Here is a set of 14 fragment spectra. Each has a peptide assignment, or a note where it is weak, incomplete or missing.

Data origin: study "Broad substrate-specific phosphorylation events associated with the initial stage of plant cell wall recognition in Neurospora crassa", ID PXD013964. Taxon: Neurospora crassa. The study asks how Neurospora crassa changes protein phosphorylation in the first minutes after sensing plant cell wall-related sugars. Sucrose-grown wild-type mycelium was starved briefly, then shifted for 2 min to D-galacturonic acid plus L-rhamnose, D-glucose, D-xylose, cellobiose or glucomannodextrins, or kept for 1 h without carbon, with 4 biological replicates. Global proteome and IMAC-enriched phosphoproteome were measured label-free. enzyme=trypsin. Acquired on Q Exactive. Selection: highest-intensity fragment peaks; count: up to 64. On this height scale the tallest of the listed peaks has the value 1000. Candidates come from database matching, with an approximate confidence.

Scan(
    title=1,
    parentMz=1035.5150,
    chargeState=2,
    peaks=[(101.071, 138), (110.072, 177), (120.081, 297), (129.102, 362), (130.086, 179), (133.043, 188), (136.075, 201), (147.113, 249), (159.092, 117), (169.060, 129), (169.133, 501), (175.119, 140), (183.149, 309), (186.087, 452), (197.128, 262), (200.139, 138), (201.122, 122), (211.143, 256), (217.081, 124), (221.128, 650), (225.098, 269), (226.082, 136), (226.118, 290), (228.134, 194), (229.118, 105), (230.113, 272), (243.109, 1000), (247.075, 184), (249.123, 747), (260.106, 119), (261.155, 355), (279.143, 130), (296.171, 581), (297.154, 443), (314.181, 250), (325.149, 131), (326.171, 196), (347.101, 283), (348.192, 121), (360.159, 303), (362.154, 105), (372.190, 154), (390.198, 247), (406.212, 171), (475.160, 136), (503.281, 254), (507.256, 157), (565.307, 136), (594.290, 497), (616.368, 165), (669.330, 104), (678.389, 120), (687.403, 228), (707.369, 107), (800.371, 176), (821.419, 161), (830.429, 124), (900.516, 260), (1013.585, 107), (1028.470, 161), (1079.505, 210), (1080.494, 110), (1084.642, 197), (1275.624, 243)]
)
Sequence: TFVC[Carbamidomethyl]GEQ[Deamidated]YAINVALLEGGK 0.60 or TFVC[Carbamidomethyl]GEQYAINVALLEGGK as its M+1 isotope 0.30
The 1 Da shift has two readings: isotope or deamidation.
Protein match: 3'(2'),5'-bisphosphate nucleotidase (NCU05342, Q1K8M2); Organism: Neurospora crassa
Identified fragments for the leading candidate:
b2: 249.12
a2: 221.13
y1-H2O: 129.10
y3: 261.16
Imm-F: 120.08
internal-C[Carbamidomethyl]GE: 347.10
y9: 900.52
y5: 503.28
y1: 147.11
y4: 390.20
y7: 687.40
Imm-Y: 136.08
y11: 1084.64
Imm-C(cam): 133.04
y1-NH3: 130.09
y6: 616.37
y4-H2O: 372.19
b3: 348.19
y10: 1013.59

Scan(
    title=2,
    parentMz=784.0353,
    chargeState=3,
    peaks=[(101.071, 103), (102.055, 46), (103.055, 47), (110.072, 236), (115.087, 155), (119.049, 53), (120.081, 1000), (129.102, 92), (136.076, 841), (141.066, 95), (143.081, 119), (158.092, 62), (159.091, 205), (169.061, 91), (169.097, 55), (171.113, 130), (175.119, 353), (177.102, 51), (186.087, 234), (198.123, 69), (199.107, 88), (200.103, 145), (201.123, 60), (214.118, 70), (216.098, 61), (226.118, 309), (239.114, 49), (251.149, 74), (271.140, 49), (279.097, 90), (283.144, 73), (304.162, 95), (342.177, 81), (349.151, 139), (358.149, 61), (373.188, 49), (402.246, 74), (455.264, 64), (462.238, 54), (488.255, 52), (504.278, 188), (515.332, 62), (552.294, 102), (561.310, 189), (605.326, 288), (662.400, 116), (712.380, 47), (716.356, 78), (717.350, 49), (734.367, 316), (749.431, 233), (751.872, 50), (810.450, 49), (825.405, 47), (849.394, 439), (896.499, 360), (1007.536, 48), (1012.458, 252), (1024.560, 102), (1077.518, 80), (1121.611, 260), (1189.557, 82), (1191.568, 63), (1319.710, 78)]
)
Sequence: ANYIIHTGDFGFYDETSLER as its M+2 isotope 0.99
PTMs: none; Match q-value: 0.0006; Protein match: Ser/Thr protein phosphatase (NCU09861, V5IL20); Organism: Neurospora crassa
Identified fragments:
Imm-F: 120.08
Imm-Y: 136.08
y7: 849.39
y1: 175.12
y6: 734.37
y5: 605.33
y8: 1012.46
Imm-H: 110.07
b2: 186.09
y4: 504.28
b3: 349.15
y2: 304.16
b2-NH3: 169.06
internal-YD: 279.10
b11: 1189.56
y6-H2O: 716.36
internal-IH: 251.15
a2: 158.09
internal-SL: 201.12
b4: 462.24
internal-HT: 239.11
b6: 712.38
Imm-E: 102.06

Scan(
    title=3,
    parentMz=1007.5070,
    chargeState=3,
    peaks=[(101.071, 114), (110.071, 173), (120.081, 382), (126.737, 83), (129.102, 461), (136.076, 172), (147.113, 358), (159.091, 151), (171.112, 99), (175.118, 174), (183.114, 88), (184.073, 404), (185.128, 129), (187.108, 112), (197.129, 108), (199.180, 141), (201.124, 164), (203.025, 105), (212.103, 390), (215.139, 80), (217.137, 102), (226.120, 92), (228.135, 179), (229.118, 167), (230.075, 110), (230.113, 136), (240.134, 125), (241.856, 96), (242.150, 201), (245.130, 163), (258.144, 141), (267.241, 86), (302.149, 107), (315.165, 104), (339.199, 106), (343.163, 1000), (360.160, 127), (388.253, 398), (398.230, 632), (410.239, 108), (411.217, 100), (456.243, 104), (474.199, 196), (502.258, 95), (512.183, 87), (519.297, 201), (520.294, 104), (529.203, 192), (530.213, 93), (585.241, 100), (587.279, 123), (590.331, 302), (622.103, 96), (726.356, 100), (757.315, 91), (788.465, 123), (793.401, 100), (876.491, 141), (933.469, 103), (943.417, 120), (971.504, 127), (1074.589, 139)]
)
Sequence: INDIMLEMNPNMADVEIAQSVVAMLQK as its M+3 isotope 0.80
Identified fragments:
b3: 343.16
y1-H2O: 129.10
y3: 388.25
y1: 147.11
y5: 590.33
y4: 519.30
internal-NDIM: 474.20
internal-PNMAD: 529.20
b2: 228.14
y2-NH3: 258.14
y10: 1074.59
internal-DIM: 360.16
b5: 587.28
y7: 788.47
b8-NH3: 943.42
Imm-Q: 101.07
b4: 456.24
a3: 315.17

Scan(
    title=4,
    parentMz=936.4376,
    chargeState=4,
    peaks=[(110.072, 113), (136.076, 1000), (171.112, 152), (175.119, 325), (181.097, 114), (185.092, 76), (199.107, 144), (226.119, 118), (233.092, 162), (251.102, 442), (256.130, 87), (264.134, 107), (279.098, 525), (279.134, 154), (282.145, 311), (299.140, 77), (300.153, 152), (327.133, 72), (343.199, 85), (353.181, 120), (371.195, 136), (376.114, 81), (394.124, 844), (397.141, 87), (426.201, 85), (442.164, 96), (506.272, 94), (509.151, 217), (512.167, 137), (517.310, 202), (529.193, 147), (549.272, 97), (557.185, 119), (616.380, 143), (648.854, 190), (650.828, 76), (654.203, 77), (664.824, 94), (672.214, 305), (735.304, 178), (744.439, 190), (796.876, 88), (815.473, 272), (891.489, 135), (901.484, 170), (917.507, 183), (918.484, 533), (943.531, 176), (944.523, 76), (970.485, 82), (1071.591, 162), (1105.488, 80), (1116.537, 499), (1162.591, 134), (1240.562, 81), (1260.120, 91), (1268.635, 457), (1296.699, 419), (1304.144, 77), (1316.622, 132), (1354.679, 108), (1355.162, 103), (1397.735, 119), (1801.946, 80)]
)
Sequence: YDDYDYPTTAPDAQEGHPGHLTPQQQAQVTQLR as its M+2 isotope 0.99
PTMs: none; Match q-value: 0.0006; Protein match: Sec14 cytosolic factor (NCU02263, Q7S5A2); Organism: Neurospora crassa
Identified fragments:
Imm-Y: 136.08
b3: 394.12
b2: 279.10
y30^3: 1116.54
y23^2: 1268.64
a2: 251.10
y11: 1296.70
y1: 175.12
internal-PTT-H2O: 282.15
b5: 672.21
y7: 815.47
internal-DDYD: 509.15
y4: 517.31
y6: 744.44
y11^2: 648.85
y8: 943.53
y16^2: 901.48
y9: 1071.59
internal-PT-CO: 171.11
internal-PTT: 300.15
a4: 529.19
internal-PT: 199.11
y5: 616.38
internal-PTTA: 371.20
y21^2: 1162.59
b4: 557.19
internal-PQ: 226.12
internal-PT-H2O: 181.10
Imm-H: 110.07
y25^2: 1354.68
internal-YDY: 442.16
internal-PGHLT: 506.27
y23-NH3^2: 1260.12
internal-TQL: 343.20
b3-H2O: 376.11
b5-H2O: 654.20
y24^2: 1304.14

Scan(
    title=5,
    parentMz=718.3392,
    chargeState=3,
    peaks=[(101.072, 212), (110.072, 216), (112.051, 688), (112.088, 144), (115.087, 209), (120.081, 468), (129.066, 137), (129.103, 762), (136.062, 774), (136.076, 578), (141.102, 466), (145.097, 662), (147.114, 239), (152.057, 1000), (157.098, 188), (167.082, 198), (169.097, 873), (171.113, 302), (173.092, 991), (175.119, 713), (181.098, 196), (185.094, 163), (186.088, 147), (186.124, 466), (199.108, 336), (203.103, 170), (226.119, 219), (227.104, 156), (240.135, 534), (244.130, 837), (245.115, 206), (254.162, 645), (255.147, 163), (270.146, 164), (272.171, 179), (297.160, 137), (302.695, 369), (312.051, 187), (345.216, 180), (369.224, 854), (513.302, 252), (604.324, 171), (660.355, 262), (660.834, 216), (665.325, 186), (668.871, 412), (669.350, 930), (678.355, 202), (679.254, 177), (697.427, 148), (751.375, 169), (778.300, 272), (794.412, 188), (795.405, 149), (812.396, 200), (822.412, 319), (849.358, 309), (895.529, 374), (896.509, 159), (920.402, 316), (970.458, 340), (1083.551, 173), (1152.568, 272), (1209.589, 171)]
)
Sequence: RPS[Phospho]EEVAAPAAPTAIVS[Phospho]PTK as its M+1 isotope 0.85
PTMs: phosphorylation on S3 and phosphorylation on S17; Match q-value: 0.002; Protein match: Sister chromatid cohesion protein (NCU05250, Q7S893); Organism: Neurospora crassa
Identified fragments:
y1-H2O: 129.10
b2: 254.16
y9-H3PO4: 895.53
b8-H3PO4: 822.41
b8: 920.40
b7: 849.36
b6: 778.30
y5-H3PO4: 513.30
y1: 147.11
b16-NH3^2: 812.40
y3: 345.22
b5: 679.25
b7-H3PO4: 751.38
y7: 795.41
y7-H3PO4: 697.43
Imm-R-NH3: 112.09

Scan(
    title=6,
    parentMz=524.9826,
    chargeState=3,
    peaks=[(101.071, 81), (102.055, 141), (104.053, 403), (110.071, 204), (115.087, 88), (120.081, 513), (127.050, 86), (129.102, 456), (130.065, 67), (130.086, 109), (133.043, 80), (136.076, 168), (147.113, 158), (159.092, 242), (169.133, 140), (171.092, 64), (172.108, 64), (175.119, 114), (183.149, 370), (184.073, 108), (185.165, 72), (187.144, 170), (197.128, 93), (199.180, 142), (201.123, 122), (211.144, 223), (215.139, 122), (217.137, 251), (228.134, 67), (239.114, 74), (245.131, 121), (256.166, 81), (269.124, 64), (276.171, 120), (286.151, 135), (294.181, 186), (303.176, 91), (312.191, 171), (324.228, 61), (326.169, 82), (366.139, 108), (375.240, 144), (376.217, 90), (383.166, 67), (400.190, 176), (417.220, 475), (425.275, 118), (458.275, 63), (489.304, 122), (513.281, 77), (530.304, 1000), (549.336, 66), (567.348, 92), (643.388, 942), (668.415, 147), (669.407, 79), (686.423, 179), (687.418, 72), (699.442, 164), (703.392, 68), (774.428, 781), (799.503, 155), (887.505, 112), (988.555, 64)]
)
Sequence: FKVPITIMLINNR[Methyl] 0.85
PTMs: methylation on R13; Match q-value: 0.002; Protein match: Pyruvate decarboxylase (cfp, P33287); Organism: Neurospora crassa
Identified fragments:
y4: 530.30
y5: 643.39
y6: 774.43
Imm-F: 120.08
y3: 417.22
Imm-M: 104.05
internal-PI-CO: 183.15
internal-IM-CO: 217.14
internal-PI: 211.14
internal-PIT-H2O: 294.18
b6: 686.42
y3-NH3: 400.19
internal-PIT: 312.19
internal-IT-CO: 187.14
b7: 799.50
b6-H2O: 668.42
b3: 375.24
internal-VP-CO: 169.13
y2-NH3: 286.15
internal-IT: 215.14
internal-IM: 245.13
b2: 276.17
internal-PITI: 425.28
y7: 887.51
internal-VP: 197.13
y2: 303.18
b6-NH3: 669.41
y4-NH3: 513.28
b4-NH3^2: 228.13
y8: 988.56
y1-NH3: 172.11

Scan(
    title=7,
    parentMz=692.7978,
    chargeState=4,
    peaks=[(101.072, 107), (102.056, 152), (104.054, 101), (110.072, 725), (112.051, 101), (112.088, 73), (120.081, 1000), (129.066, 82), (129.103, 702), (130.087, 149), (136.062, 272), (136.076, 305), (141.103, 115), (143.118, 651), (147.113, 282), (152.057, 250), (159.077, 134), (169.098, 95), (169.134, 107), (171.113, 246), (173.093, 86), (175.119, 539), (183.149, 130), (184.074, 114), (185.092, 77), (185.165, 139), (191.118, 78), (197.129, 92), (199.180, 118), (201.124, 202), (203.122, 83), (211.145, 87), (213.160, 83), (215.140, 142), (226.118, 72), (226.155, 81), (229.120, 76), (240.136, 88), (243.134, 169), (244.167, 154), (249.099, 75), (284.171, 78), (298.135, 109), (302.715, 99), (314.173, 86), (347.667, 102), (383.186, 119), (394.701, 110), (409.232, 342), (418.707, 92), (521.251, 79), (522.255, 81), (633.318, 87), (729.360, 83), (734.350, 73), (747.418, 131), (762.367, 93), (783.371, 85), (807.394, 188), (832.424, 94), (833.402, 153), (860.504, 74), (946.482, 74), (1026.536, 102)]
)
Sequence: GLGSSHGQTLS[Phospho]PGGS[Phospho]SHNLAESHPHR as its M+1 isotope 0.25 or GLGSSHGQTLS[Phospho]PGGSS[Phospho]HNLAESHPHR as its M+1 isotope 0.25 or GLGSS[Phospho]HGQTLS[Phospho]PGGSSHNLAESHPHR as its M+1 isotope 0.05
The doubt is over which residue is modified.
Identified fragments for the leading candidate:
Imm-H: 110.07
a2: 143.12
y1: 175.12
y3: 409.23
b2: 171.11
y7: 833.40
Imm-E: 102.06
Imm-Q: 101.07
y6: 762.37
y5: 633.32
internal-LAE: 314.17
y9-NH3^2: 522.26
b6-H2O: 521.25
y8: 946.48
Imm-R-NH3: 112.09
y14-H3PO4^2: 734.35

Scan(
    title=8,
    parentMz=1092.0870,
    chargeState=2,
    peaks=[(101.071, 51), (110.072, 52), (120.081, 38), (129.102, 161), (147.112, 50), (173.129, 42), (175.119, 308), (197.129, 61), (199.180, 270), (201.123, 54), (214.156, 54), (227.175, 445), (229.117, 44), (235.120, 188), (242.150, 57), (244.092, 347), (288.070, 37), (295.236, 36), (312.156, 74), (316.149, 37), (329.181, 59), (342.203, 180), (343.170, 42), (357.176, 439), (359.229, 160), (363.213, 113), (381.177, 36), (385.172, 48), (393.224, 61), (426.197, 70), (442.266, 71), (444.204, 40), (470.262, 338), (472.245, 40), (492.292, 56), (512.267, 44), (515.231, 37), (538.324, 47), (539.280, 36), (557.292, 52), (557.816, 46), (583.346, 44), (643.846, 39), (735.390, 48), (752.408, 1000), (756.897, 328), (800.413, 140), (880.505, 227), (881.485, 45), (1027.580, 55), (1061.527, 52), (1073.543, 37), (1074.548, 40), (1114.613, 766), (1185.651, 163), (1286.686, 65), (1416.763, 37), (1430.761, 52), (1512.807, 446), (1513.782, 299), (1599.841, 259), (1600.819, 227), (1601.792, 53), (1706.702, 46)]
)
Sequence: ILDQISPETAPHKPYVAFR as its M+1 isotope 0.99
PTMs: none; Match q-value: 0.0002; Protein match: Ferrochelatase (NCU08291, Q7SA94); Organism: Neurospora crassa
Identified fragments:
y6: 752.41
y9: 1114.61
y13: 1512.81
b2: 227.18
internal-LDQ: 357.18
internal-DQ: 244.09
b4: 470.26
y13^2: 756.90
y1: 175.12
a2: 199.18
y14: 1599.84
y7: 880.51
internal-PH: 235.12
b3: 342.20
y10: 1185.65
y14^2: 800.41
internal-PHK: 363.21
a4: 442.27
y11: 1286.69
y3: 393.22
internal-QIS: 329.18
internal-QI: 242.15
y4: 492.29
internal-IS: 201.12
internal-QI-CO: 214.16
Imm-H: 110.07
b13: 1430.76
Imm-Q: 101.07
y6-NH3: 735.39
y9^2: 557.82
internal-LD: 229.12
b5: 583.35
internal-IS-CO: 173.13
y11^2: 643.85
Imm-F: 120.08

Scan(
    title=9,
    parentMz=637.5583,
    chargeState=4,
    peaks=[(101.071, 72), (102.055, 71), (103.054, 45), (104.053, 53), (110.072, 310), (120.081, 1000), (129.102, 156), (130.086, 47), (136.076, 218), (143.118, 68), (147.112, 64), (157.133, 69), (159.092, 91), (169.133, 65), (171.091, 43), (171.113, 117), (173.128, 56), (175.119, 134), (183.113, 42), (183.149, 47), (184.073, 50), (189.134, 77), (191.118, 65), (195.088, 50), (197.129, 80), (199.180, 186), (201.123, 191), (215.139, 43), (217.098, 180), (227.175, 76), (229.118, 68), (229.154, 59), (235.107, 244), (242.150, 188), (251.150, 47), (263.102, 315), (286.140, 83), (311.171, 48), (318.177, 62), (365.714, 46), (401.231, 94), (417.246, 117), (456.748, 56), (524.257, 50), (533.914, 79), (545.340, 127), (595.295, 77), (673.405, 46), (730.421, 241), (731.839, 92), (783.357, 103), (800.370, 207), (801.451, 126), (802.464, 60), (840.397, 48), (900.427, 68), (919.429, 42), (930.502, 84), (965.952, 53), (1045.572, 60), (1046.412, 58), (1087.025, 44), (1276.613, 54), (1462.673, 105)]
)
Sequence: FDLGALMSLHGESGSDEAGQKVE[Methyl]R 0.85
PTMs: methylation on E23; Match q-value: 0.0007; Protein match: Small ribosomal subunit protein eS1 (rps1, Q871N9); Organism: Neurospora crassa
Identified fragments:
Imm-F: 120.08
b2: 263.10
Imm-H: 110.07
a2: 235.11
y6: 730.42
y15^2: 800.37
internal-SL: 201.12
internal-LGA: 242.15
y1: 175.12
y4: 545.34
y7: 801.45
internal-LG: 171.11
y3: 417.25
y14: 1462.67
y7^2: 401.23
y14^2: 731.84
y8: 930.50
internal-DLG: 286.14
y15^3: 533.91
y11^2: 595.30
Imm-Q: 101.07
Imm-E: 102.06
y17^2: 900.43
internal-DL: 229.12
internal-LG-CO: 143.12
y2: 318.18
internal-SL-CO: 173.13
y8-H2O^2: 456.75
y12: 1276.61
Imm-M: 104.05
y18^2: 965.95
internal-HG: 195.09
internal-LH: 251.15
y5: 673.41
y6^2: 365.71
internal-SL-H2O: 183.11

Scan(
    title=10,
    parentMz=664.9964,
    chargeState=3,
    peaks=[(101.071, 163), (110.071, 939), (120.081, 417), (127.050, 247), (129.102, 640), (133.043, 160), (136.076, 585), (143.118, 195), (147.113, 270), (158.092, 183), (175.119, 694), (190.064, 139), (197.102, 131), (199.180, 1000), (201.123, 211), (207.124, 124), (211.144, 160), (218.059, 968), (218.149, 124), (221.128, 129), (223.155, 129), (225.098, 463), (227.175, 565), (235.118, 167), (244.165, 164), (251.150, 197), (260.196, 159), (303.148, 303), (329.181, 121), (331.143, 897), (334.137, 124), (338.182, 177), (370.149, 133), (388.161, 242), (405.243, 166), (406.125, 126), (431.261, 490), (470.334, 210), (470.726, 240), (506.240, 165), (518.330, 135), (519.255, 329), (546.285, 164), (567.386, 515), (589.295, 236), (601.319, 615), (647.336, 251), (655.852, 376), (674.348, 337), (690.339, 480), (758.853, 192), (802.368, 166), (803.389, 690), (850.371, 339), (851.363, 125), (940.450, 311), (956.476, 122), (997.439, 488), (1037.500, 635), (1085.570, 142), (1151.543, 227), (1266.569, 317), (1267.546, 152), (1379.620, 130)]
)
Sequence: ILYSHLDNPHEQDIE[Methyl]R 0.85
PTMs: methylation on E15; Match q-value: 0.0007; Protein match: Aconitate hydratase, mitochondrial (tca-3, Q7S4W0); Organism: Neurospora crassa
Identified fragments:
a2: 199.18
Imm-H: 110.07
y1: 175.12
y6: 803.39
y8: 1037.50
Imm-Y: 136.08
b2: 227.18
y3: 431.26
y11^2: 690.34
internal-SH: 225.10
y5: 674.35
y8^2: 519.26
y10: 1266.57
y7: 940.45
internal-YSH: 388.16
y7^2: 470.73
y9: 1151.54
internal-HL: 251.15
y12^2: 758.85
y1-NH3: 158.09
internal-SHL: 338.18
internal-PH: 235.12
y13^2: 802.37
y4: 546.29
Imm-Q: 101.07
internal-YSH-H2O: 370.15
internal-SH-CO: 197.10
internal-HL-CO: 223.16
internal-PH-CO: 207.12
b8: 956.48

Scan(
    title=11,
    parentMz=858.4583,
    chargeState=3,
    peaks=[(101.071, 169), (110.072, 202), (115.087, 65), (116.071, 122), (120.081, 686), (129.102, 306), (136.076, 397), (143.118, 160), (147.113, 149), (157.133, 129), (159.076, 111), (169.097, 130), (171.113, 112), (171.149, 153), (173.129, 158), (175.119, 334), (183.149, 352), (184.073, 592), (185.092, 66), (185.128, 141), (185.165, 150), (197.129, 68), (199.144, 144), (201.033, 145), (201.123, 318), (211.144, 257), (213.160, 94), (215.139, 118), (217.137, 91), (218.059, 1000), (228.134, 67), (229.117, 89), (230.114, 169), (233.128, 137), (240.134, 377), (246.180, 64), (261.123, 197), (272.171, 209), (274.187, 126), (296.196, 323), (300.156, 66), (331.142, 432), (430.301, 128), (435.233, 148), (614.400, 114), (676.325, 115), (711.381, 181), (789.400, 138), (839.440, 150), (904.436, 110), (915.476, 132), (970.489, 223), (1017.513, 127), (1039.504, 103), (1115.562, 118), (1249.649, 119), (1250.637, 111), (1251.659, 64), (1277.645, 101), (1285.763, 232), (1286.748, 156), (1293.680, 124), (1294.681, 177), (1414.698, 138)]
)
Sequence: ISLAPYVQTAIDLAEAADDTLRPK as its M+2 isotope 0.55 or ISLAPYVQ[Deamidated]TAIDLAEAADDTLRPK as its M+1 isotope 0.10
The 1 Da shift has two readings: isotope or deamidation.
Identified fragments for the leading candidate:
Imm-Y: 136.08
b3-H2O: 296.20
b2: 201.12
y1-H2O: 129.10
Imm-Q: 101.07
a2: 173.13
y1: 147.11
y13: 1414.70
y8: 915.48
y10: 1115.56
y5: 614.40

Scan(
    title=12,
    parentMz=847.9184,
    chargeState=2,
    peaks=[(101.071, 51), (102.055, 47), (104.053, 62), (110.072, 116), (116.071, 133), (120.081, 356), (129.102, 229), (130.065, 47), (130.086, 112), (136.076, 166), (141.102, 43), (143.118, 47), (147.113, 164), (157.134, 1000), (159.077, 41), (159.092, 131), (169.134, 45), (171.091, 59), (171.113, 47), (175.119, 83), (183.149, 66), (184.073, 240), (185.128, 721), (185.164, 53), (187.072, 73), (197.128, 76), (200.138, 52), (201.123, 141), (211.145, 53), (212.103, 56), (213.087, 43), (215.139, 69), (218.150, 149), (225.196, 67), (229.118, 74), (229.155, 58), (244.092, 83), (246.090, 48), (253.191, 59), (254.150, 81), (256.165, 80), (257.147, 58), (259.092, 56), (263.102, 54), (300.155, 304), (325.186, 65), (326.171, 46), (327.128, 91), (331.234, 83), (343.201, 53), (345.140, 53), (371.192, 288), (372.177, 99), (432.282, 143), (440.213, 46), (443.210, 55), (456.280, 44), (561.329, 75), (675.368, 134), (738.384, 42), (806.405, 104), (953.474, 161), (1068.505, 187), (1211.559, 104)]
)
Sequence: AIADLE[Methyl]DFMNETLAK 0.90
PTMs: methylation on E6; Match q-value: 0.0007; Protein match: Eukaryotic translation initiation factor 3 subunit C (nip-1, Q7SBD4); Organism: Neurospora crassa
Identified fragments:
a2: 157.13
b2: 185.13
Imm-F: 120.08
internal-IAD: 300.16
b4: 371.19
y1-H2O: 129.10
y9: 1068.51
y1: 147.11
y8: 953.47
y2: 218.15
y4: 432.28
y2-NH3: 201.12
y6: 675.37
y1-NH3: 130.09
y7: 806.41
y10: 1211.56
internal-DLE[Methyl]: 372.18
internal-NET-H2O: 327.13
internal-NE: 244.09
y3: 331.23
b3: 256.17
internal-TL-H2O: 197.13
y5: 561.33
internal-DL: 229.12
internal-AD: 187.07
internal-TL: 215.14
Imm-M: 104.05
internal-E[Methyl]D: 259.09
internal-DF: 263.10
internal-NET: 345.14
y2-H2O: 200.14
internal-MN: 246.09
Imm-E: 102.06
internal-AD-CO: 159.08

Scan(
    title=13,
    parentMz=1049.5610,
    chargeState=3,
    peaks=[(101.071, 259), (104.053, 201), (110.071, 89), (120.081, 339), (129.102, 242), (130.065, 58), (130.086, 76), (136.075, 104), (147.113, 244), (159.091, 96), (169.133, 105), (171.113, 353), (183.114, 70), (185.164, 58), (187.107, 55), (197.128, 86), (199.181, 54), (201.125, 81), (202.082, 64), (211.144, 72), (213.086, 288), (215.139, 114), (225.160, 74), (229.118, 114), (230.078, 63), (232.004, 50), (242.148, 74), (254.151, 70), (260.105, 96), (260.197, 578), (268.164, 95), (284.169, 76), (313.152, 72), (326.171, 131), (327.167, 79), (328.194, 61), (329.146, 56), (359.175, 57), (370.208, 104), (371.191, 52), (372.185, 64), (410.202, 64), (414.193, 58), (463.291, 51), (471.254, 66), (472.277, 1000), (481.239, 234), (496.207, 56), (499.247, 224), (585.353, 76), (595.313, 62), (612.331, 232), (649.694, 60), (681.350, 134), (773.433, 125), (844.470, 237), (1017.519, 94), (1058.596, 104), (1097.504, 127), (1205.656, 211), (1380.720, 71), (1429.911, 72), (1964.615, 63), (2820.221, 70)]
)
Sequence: EGIQAISLASNGLNDVMQVFTLATSLPDIK as its M+1 isotope 0.60 or EGIQAISLASN[Deamidated]GLNDVMQVFTLATSLPDIK 0.25
The 1 Da shift has two readings: isotope or deamidation.
Protein match: mRNA export factor MEX67 (NCU09317, Q7SDF4); Organism: Neurospora crassa
Identified fragments for the leading candidate:
y4: 472.28
y2: 260.20
internal-GI: 171.11
Imm-F: 120.08
internal-PD: 213.09
Imm-Q: 101.07
y1: 147.11
y1-H2O: 129.10
y8: 844.47
b5-H2O: 481.24
b6: 612.33
b5: 499.25
y11: 1205.66
Imm-M: 104.05
b7-H2O: 681.35
internal-LPD: 326.17
y7: 773.43
internal-TL: 215.14
internal-DI: 229.12
internal-GIQA: 370.21
y10: 1058.60
internal-MQ: 260.11
internal-TL-H2O: 197.13
y1-NH3: 130.09
y5: 585.35
internal-IQ: 242.15
internal-LP: 211.14
a5: 471.25
internal-SN: 202.08
internal-SNGL: 372.19
b4-H2O: 410.20
b6-NH3: 595.31

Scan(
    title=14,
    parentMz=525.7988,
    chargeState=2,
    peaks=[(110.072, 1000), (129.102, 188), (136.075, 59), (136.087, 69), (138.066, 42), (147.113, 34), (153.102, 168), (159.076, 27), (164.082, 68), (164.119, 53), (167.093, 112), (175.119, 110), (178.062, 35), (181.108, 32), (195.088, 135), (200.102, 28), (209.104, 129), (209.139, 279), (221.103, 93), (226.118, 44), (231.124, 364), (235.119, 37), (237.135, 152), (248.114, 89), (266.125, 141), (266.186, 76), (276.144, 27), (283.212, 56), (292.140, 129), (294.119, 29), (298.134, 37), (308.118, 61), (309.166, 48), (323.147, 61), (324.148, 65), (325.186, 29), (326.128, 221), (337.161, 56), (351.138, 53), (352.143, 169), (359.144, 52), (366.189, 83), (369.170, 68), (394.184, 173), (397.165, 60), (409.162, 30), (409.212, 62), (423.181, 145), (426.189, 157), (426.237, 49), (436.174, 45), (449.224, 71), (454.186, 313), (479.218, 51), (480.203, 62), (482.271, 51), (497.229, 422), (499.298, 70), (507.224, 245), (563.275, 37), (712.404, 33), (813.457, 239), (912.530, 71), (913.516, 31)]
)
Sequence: HVTNVPGAVR as its M+1 isotope 0.80
Identified fragments:
Imm-H: 110.07
a2: 209.14
y8: 813.46
b2: 237.14
y1: 175.12
y9: 912.53
y5: 499.30
y5-NH3: 482.27
internal-PGA: 226.12
y7: 712.40
internal-VPGA: 325.19